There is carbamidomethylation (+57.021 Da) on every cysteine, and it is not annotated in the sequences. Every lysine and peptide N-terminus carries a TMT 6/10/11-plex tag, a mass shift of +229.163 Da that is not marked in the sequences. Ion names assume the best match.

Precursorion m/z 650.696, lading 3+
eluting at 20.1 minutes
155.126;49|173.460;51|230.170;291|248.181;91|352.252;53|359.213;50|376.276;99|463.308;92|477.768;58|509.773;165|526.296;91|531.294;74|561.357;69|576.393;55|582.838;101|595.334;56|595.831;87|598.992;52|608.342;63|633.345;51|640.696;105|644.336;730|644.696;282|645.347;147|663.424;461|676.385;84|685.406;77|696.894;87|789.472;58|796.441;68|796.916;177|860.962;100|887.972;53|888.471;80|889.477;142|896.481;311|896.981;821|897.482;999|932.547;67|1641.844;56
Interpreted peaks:
- 376.276: y1 +K
- 463.308: y2 +S
- 576.393: y3 +I
- 663.424: y4 +S
- 796.441: y10^2+
- 531.294: y10^3+
- 359.213: b1 +E
- 477.768: b4^2+ +SKE(na)
- 644.336: b7^2+ +FAD
- 644.696: precursor-H2O^3+
- 230.170: tag ion
Peptide: ESKEFADSISK, carrying a sodium ion in place of a proton (+21.982 Da) at an undetermined site
Reliability: fairly high, 90%
From protein: A-kinase anchor protein 4 (AKAP4, Q5JQC9)
Position in protein: 321-331

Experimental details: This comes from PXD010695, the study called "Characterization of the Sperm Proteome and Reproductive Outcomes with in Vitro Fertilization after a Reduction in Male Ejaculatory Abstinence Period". Taxon: Homo sapiens. Experimental condition: material: sperm from semen; clinical group: normal. The sample was digested using trypsin. Precursors were fragmented using HCD; instrument: Orbitrap Fusion.